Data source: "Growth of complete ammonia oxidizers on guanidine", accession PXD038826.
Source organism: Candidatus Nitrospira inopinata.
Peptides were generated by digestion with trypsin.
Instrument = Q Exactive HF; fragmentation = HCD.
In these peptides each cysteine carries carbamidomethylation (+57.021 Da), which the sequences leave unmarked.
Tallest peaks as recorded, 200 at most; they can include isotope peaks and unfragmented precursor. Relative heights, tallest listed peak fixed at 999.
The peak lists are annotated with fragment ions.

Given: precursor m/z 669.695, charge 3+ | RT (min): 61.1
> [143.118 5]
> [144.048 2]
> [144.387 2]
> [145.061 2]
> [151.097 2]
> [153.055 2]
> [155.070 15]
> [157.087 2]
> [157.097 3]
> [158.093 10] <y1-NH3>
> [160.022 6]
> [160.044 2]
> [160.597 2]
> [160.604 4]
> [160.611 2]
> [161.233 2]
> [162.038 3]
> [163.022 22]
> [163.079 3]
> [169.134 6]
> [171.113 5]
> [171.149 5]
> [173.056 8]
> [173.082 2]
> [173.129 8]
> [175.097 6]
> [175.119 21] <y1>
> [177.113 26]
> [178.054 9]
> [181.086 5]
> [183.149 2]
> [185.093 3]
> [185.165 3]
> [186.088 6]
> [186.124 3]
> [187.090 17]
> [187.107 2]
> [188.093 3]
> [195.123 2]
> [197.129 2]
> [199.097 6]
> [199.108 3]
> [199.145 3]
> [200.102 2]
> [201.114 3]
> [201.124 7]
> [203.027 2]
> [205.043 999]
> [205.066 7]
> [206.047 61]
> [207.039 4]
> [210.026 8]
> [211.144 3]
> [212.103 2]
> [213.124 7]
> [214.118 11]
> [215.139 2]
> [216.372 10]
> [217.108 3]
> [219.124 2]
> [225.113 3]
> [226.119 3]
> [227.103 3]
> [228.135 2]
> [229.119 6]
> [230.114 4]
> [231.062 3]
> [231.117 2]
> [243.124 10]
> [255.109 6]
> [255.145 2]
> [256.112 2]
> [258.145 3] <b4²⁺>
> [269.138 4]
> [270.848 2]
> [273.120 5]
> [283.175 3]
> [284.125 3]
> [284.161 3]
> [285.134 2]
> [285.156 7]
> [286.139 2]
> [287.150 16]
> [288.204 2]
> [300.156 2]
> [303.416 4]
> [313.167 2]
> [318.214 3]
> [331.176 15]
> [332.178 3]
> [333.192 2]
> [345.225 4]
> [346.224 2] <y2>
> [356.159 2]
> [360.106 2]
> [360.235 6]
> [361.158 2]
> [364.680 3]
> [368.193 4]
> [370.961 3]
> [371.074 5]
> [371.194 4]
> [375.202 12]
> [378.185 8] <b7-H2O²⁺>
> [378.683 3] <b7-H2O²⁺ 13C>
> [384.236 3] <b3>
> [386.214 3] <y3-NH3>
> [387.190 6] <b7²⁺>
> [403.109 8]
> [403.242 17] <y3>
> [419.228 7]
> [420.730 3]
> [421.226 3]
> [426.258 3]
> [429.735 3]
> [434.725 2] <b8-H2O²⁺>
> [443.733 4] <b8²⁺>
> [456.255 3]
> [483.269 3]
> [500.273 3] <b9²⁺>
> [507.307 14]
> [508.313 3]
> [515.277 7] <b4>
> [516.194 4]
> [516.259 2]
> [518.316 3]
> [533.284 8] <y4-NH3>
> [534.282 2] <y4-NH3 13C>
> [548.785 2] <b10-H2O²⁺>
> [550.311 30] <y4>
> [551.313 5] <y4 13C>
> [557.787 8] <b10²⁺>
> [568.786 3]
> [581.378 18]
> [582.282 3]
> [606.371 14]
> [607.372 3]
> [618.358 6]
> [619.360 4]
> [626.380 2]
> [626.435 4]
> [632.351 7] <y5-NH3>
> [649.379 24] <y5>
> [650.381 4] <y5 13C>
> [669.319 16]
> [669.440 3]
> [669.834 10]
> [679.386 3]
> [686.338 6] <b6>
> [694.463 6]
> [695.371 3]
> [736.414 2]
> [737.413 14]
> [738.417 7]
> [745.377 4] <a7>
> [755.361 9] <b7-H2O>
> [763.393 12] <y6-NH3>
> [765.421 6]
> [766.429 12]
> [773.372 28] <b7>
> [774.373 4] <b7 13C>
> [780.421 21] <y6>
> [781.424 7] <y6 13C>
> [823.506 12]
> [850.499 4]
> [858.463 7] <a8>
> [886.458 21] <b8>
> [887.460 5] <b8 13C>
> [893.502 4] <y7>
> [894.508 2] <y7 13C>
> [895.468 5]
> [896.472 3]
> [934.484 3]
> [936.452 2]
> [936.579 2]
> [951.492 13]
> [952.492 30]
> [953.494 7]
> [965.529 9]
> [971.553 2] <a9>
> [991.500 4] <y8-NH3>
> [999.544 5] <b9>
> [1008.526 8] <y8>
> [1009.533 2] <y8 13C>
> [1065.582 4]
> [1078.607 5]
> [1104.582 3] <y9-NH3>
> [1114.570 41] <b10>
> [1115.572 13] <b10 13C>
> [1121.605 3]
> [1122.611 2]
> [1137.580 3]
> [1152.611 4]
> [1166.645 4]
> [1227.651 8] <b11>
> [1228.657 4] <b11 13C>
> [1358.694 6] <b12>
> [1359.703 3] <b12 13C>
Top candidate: NRLMGNSLLDLMVFGK[Carbamyl]R, 40%